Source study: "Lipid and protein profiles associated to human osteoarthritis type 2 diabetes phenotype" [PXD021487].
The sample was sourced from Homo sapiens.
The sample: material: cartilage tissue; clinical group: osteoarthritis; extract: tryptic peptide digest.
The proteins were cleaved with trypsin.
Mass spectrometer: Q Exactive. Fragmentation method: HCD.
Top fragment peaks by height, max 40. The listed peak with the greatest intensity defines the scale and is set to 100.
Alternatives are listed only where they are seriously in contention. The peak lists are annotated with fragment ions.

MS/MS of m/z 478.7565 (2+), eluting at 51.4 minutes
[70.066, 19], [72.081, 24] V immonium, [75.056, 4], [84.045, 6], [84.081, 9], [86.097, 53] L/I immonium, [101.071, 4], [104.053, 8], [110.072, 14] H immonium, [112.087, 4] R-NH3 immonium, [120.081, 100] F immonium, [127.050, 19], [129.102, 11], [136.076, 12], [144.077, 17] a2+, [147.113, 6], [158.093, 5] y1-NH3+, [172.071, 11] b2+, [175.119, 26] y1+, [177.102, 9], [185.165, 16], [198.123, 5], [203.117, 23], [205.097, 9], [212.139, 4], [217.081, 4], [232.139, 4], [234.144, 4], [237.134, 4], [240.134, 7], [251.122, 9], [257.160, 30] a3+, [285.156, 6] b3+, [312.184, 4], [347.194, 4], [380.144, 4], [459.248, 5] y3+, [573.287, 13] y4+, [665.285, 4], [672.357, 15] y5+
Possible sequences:
1. GNLVNFHR (99%)
Mods: none
Share of listed intensity explained: 60%
Backbone bonds with an ion: 5 of 7
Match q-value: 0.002
Organism: Homo sapiens
Precursor neutral mass: 955.498 Da
Cleavage: one end was not made by the enzyme
Stretches of unproven order: G1-N2, F6-H7